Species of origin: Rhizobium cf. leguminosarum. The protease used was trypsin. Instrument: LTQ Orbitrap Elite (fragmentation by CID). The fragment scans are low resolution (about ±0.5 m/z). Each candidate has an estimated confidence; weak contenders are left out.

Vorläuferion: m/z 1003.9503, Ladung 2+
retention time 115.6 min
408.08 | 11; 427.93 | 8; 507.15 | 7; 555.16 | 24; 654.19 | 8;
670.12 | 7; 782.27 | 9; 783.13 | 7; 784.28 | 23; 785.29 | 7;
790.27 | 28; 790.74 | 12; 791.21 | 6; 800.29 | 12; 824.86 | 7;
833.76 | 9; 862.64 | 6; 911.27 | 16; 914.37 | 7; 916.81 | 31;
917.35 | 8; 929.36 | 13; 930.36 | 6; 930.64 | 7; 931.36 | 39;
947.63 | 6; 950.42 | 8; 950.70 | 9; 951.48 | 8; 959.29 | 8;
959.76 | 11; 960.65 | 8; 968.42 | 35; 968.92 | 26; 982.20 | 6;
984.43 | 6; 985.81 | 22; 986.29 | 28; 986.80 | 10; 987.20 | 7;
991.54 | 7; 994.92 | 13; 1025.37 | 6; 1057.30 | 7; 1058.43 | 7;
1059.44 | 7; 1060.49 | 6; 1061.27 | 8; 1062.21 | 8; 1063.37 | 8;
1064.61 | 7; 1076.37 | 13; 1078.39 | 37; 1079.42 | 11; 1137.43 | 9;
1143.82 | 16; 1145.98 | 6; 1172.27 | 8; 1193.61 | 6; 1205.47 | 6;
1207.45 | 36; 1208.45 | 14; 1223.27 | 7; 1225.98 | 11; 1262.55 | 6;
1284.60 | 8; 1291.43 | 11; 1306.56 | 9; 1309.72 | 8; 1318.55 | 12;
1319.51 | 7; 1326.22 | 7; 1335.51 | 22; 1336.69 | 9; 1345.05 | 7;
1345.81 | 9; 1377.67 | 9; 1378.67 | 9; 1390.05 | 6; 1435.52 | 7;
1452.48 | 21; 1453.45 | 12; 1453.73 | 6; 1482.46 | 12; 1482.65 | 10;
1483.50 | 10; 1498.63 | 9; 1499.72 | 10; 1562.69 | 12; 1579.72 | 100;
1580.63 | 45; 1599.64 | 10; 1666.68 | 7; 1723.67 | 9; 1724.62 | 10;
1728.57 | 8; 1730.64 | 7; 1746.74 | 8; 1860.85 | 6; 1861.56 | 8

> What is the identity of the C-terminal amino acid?
K, that is, lysine.

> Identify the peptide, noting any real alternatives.
APDGSPFQEFFNDFFNK
ID confidence: firm

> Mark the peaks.
408.08 is y3, 507.15 is b6-H2O, 555.16 is y4, 654.19 is b7-H2O, 670.12 is y5, 782.27 is b8-H2O, 784.28 is y6, 785.29 is y6 iso1, 790.27 is y12 2+, 800.29 is b8, 833.76 is y13 2+, 911.27 is b9-H2O, 914.37 is y7-NH3, 929.36 is b9, 930.36 is b9 iso1, 931.36 is y7, 968.42 is y16 2+, 994.92 is prec-H2O 2+, 1058.43 is b10-H2O, 1076.37 is b10, 1078.39 is y8, 1079.42 is y8 iso1, 1205.47 is b11-H2O, 1207.45 is y9, 1208.45 is y9 iso1, 1335.51 is y10, 1336.69 is y10 iso1, 1435.52 is b13-NH3, 1452.48 is b13, 1453.45 is b13 iso1, 1482.46 is y11, 1579.72 is y12, 1580.63 is y12 iso1, 1599.64 is b14, 1666.68 is y13, 1723.67 is y14, 1724.62 is y14 iso1, 1728.57 is b15-H2O, 1746.74 is b15, 1860.85 is b16

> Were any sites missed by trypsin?
Zero.

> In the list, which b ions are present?
b8, b9, b10, b13, b14, b15 and b16.